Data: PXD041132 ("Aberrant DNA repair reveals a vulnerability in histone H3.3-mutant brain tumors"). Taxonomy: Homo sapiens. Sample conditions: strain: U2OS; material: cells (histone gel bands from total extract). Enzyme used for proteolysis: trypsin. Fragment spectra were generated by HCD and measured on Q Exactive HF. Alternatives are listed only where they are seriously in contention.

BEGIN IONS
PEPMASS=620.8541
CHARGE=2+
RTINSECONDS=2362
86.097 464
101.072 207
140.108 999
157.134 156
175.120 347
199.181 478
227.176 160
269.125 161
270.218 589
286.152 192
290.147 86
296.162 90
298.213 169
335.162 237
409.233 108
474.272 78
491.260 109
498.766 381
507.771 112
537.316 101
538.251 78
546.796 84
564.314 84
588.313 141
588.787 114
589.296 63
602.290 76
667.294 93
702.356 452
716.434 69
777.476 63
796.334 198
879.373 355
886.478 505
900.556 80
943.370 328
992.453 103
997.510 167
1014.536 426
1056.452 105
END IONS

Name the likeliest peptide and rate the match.
LLQK[Propionyl]NNK[Propionyl]DR, 90%

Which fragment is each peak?
ion	m/z
immonium L/I	86.097
immonium Q	101.072
y1	175.120
a2	199.181
b2	227.176
y2	290.147
y3	474.272
y7-H2O^2	498.766
y7^2	507.771
y8^2	564.314
y4	588.313
y5	702.356
y6	886.478
y7-NH3	997.510
y7	1014.536

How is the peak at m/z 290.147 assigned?
m/z 290.147 = y2; the last 2 residues (DR), charge 1+.